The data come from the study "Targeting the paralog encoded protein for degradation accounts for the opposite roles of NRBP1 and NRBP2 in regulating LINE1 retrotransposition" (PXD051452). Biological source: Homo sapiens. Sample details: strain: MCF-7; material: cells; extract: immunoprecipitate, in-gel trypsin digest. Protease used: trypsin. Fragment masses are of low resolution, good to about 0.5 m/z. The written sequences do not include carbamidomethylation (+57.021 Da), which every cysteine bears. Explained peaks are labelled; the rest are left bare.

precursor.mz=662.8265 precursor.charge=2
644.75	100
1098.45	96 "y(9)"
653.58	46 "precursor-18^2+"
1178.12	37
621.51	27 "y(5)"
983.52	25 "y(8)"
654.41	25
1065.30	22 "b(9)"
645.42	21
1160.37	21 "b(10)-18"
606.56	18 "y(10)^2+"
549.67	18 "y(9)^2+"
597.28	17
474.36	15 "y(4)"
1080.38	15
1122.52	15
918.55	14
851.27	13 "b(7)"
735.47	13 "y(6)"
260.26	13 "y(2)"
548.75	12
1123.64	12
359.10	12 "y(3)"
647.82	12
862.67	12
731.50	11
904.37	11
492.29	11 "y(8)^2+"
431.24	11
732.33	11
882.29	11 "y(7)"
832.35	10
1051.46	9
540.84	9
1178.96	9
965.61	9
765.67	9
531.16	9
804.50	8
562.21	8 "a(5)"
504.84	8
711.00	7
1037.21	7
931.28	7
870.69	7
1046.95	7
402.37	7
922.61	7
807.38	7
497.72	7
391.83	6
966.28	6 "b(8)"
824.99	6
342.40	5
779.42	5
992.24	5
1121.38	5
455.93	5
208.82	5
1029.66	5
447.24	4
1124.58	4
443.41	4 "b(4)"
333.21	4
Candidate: (ac)-ALDTM(ox)NFDVIK (confidence 85%)
Precursor error: +0.3 ppm; Matched intensity: 41%; Bonds covered: 9 of 10; Observed mass: 1323.638 Da; Residues whose order the peaks leave open: I10-K11